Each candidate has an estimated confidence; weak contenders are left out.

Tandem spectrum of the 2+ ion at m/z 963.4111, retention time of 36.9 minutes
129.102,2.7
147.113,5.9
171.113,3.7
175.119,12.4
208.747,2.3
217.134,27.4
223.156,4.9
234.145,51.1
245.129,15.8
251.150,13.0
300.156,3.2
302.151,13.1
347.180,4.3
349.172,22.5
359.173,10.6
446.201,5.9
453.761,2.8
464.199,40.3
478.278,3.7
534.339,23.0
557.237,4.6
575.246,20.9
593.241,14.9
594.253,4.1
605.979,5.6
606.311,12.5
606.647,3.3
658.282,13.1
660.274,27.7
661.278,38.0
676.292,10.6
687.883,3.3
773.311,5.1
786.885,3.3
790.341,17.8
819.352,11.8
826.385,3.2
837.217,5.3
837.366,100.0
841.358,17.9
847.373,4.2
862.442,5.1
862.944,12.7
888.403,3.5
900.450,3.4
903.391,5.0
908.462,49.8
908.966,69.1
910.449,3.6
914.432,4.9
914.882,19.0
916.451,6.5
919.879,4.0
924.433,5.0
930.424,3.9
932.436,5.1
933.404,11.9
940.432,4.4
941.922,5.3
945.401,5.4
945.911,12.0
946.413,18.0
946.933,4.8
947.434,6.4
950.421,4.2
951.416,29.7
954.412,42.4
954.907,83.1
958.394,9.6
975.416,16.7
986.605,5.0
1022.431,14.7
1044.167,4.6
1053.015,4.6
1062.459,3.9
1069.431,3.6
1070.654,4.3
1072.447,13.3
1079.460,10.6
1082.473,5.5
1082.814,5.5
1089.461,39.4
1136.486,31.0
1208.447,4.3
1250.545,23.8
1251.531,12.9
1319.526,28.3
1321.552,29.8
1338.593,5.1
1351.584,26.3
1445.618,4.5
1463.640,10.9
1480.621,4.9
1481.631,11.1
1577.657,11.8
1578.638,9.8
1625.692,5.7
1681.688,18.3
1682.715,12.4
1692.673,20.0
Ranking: {"PFGGSETNGGANPFEDDSK": "near certain, 99%"}
Calculated monoisotopic mass: 1924.8075 Da
Precursor mass error: +0.1 ppm
Explained intensity: 59%
Backbone bonds with an ion: 17 of 18
Protein: Protein kinase C and casein kinase substrate in neurons protein 1 (PACSIN1, Q9BY11)
Protein positions: 368-386
Protein's organism: Homo sapiens
Order not fixed by the main ion series: P13-F14
Explained peaks:
837.366: y(7)
954.907: precursor-NH3++
234.145: y(2)
954.412: precursor-H2O++
464.199: y(4)
1089.461: b(12)
1136.486: y(11)
951.416: y(8)
217.134: a(2)
1351.584: y(13)
1250.545: y(12)
349.172: y(3)
575.246: b(6)
1692.673: b(17)
914.882: y(18)++
1681.688: y(17)
841.358: y(17)++
790.341: b(8)
975.416: b(11)
245.129: b(2)
593.241: y(5)
1022.431: y(9)
1072.447: b(12)-NH3
658.282: b(7)-H2O
302.151: b(3)
933.404: y(8)-H2O
1577.657: b(16)
819.352: y(7)-H2O
676.292: b(7)
1079.460: y(10)
359.173: b(4)
958.394: b(11)-NH3
147.113: y(1)
446.201: b(5)
773.311: b(8)-NH3
1480.621: y(14)
557.237: b(6)-H2O
1445.618: b(15)-NH3
847.373: b(9)
129.102: y(1)-H2O

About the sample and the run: Biological source: Homo sapiens. The experiment used HCD for fragmentation.